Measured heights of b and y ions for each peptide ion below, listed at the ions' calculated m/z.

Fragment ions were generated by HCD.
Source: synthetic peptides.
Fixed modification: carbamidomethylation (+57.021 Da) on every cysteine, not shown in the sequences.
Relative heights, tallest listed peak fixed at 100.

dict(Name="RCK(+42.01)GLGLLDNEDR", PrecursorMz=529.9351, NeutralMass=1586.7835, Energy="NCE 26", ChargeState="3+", peaks=[
    (940.540, 5, "b8"),
    (931.448, 18, "y8"),
    (874.427, 7, "y7"),
    (827.456, 73, "b7"),
    (761.342, 72, "y6"),
    (714.372, 88, "b6"),
    (657.350, 21, "b5"),
    (648.258, 100, "y5"),
    (544.266, 29, "b4"),
    (533.231, 28, "y4"),
    (487.245, 1, "b3"),
    (470.773, 2, "b8²⁺"),
    (437.717, 4, "y7²⁺"),
    (419.188, 3, "y3"),
    (414.231, 17, "b7²⁺"),
    (381.175, 17, "y6²⁺"),
    (357.689, 26, "b6²⁺"),
    (329.179, 2, "b5²⁺"),
    (324.633, 2, "y5²⁺"),
    (290.146, 3, "y2"),
    (272.637, 6, "b4²⁺"),
    (244.126, 5, "b3²⁺"),
    (175.119, 5, "y1")
])

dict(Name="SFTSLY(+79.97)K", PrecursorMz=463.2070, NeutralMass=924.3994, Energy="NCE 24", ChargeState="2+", peaks=[
    (838.375, 1, "y6"),
    (691.306, 100, "y5"),
    (590.259, 35, "y4"),
    (503.227, 10, "y3"),
    (419.691, 2, "y6²⁺"),
    (390.142, 9, "y2"),
    (346.157, 4, "y5²⁺"),
    (336.155, 7, "b3"),
    (235.108, 36, "b2"),
    (147.113, 11, "y1")
])

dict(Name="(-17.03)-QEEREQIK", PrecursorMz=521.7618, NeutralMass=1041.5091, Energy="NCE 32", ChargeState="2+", peaks=[
    (896.411, 29, "b7"),
    (802.442, 30, "y6"),
    (673.399, 58, "y5"),
    (466.246, 5, "y7²⁺"),
    (401.725, 45, "y6²⁺"),
    (370.124, 44, "b3"),
    (337.203, 31, "y5²⁺"),
    (241.082, 100, "b2"),
    (147.113, 40, "y1")
])

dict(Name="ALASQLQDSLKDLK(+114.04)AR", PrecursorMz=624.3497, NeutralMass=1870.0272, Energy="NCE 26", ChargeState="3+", peaks=[
    (900.502, 2, "y15²⁺"),
    (843.960, 100, "y14²⁺"),
    (808.442, 44, "y13²⁺"),
    (764.926, 11, "y12²⁺"),
    (716.405, 1, "y5"),
    (700.896, 16, "y11²⁺"),
    (644.354, 7, "y10²⁺"),
    (635.836, 2, "b12²⁺"),
    (601.378, 1, "y4"),
    (580.325, 3, "y9²⁺"),
    (522.812, 1, "y8²⁺"),
    (471.256, 1, "b5"),
    (343.198, 2, "b4"),
    (256.166, 6, "b3"),
    (185.128, 20, "b2")
])

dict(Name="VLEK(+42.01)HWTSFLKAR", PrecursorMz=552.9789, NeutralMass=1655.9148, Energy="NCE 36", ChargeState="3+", peaks=[
    (1145.621, 36, "y9"),
    (1008.562, 100, "y8"),
    (822.483, 79, "y7"),
    (779.430, 41, "y12²⁺"),
    (722.888, 34, "y11²⁺"),
    (721.436, 43, "y6"),
    (658.367, 32, "y10²⁺"),
    (649.367, 8, "b5"),
    (634.404, 15, "y5"),
    (573.314, 51, "y9²⁺"),
    (504.785, 4, "y8²⁺"),
    (487.335, 20, "y4"),
    (374.251, 24, "y3"),
    (246.156, 13, "y2"),
    (244.171, 4, "y4²⁺"),
    (213.160, 16, "b2"),
    (175.119, 28, "y1")
])